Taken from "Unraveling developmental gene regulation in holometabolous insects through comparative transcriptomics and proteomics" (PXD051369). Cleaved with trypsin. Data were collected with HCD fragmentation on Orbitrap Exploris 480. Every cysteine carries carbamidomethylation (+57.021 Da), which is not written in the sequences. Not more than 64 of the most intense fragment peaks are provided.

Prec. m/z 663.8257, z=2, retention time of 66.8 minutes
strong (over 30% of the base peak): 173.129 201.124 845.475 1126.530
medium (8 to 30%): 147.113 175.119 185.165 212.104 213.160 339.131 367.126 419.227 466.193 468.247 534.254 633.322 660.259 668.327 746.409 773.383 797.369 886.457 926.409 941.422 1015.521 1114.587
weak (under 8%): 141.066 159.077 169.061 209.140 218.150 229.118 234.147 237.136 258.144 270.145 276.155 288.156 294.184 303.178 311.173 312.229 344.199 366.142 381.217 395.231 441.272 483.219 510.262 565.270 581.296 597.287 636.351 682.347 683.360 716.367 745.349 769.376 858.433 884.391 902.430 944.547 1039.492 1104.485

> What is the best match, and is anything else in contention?
TVSLEEAESYAK
Posterior probability: 99%

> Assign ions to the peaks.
{"147.113": "y1", "173.129": "a2", "201.124": "b2", "218.150": "y2", "270.145": "b3-H2O", "288.156": "b3", "381.217": "y3", "468.247": "y4", "597.287": "y5", "668.327": "y6", "797.369": "y7", "926.409": "y8", "1039.492": "y9", "1126.530": "y10"}
Likely also present: VIVEIGGQVEQR (2+, m/z 663.87): y1 175.119, b2 213.160, y2 303.178, b3 312.229, b4 441.272, y6 716.367, y9 1015.521, y10 1114.587